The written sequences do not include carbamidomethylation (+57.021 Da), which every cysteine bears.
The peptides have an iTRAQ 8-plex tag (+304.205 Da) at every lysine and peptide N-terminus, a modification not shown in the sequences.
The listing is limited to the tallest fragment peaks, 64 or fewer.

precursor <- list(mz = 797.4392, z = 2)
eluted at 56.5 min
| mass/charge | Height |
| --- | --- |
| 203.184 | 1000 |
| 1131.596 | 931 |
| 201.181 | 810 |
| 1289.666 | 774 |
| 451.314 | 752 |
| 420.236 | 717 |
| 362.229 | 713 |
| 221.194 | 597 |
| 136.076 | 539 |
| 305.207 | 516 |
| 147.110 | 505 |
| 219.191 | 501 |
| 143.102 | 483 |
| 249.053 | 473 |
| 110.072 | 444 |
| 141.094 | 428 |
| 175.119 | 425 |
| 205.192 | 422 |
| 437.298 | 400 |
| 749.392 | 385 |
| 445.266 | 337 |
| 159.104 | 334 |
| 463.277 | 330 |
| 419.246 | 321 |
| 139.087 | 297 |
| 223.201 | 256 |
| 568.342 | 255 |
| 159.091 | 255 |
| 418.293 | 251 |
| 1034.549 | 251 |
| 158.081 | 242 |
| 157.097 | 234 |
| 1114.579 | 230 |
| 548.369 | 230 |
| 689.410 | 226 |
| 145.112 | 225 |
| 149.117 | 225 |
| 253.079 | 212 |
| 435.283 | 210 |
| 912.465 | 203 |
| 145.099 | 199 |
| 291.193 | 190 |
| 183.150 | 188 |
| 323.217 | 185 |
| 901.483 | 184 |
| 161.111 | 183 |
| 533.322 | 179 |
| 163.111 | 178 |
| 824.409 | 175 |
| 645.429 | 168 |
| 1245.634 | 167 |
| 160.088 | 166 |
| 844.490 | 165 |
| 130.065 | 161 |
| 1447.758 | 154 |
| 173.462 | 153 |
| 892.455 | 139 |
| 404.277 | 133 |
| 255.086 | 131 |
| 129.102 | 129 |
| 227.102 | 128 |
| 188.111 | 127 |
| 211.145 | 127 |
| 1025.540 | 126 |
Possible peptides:
- GTPPLTFQWSR	99%
Formula: C67[13C]7H112N19[15N]O19
Theoretical neutral mass: 1592.8618 Da
Precursor error: +1.3 ppm
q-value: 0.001
Observed mass: 1592.864 Da
Cleavage: one end was not made by the enzyme
Order not fixed by the main ion series: P4-L5, T6-S10
What each peak is:
1131.596	y9
362.229	b1
175.119	y1
445.266	b2-H2O
463.277	b2
159.091	imm W
1034.549	y8
1114.579	y9-NH3
435.283	a2
824.409	y6

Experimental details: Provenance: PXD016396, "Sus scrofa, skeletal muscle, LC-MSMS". The sample was prepared from Sus scrofa domesticus. Conditions of this sample: run type: fraction series; strain: Duroc x Landrace x Large White crossbred; material: longissimus dorsi skeletal muscle; multiplexed diets: control (1.31% lysine), lysine deficiency (0.83% lysine), lysine rescue, pooled reference; fraction: 14. For digestion, trypsin was used. The measurements used Orbitrap Fusion as the mass spectrometer and HCD for fragmentation.